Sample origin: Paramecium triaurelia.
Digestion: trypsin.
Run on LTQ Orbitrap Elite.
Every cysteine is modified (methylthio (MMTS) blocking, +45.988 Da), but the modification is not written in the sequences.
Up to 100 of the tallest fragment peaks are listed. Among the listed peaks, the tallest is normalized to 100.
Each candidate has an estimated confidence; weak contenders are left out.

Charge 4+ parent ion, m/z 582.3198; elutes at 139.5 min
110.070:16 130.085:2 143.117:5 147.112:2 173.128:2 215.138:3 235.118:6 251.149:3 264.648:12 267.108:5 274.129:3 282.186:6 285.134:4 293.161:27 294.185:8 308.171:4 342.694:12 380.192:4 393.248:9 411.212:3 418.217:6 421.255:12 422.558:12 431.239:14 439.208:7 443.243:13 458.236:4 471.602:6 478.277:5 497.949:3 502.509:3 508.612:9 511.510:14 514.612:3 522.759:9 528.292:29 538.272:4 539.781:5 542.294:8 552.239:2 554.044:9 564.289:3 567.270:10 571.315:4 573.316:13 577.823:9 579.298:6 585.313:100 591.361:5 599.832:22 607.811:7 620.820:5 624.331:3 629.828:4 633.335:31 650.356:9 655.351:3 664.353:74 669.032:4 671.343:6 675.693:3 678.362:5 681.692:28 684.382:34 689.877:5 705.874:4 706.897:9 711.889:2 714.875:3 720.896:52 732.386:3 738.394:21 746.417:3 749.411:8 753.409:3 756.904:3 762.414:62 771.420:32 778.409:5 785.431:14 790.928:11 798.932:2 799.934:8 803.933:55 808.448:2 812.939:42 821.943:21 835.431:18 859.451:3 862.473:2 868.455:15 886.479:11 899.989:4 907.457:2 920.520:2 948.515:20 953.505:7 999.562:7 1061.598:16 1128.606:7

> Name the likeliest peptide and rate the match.
LGIHGIEDLIHEITTVGPHFK
Confidence: 99%

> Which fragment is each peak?
147.112  y1
431.239  y3
528.292  y4
264.648  y4 2+
585.313  y5
293.161  y5 2+
684.382  y6
342.694  y6 2+
785.431  y7
886.479  y8
999.562  y9
1128.606  y10
633.335  y11 2+
422.558  y11 3+
689.877  y12 2+
746.417  y13 2+
497.949  y13 3+
803.933  y14 2+
868.455  y15 2+
953.505  y17 2+
681.692  y18 3+
738.394  y20 3+
554.044  y20 4+
421.255  b4
478.277  b5
591.361  b6
835.431  b8
418.217  b8 2+
948.515  b9
1061.598  b10
599.832  b11 2+
664.353  b12 2+
720.896  b13 2+
771.420  b14 2+
514.612  b14 3+
821.943  b15 2+
899.989  b17 2+
678.362  b19 3+
130.085  y1-NH3
624.331  y11-H2O 2+
859.451  y15-H2O 2+
655.351  b12-H2O 2+
711.889  b13-H2O 2+
762.414  b14-H2O 2+
812.939  b15-H2O 2+
862.473  b16-H2O 2+
143.117  a2
920.520  a9
215.138  internal-IT
235.118  internal-PH
251.149  internal-IH
267.108  internal-HE
285.134  internal-HF
308.171  internal-GIH
380.192  internal-IHE
439.208  internal-GPHF
110.070  imm H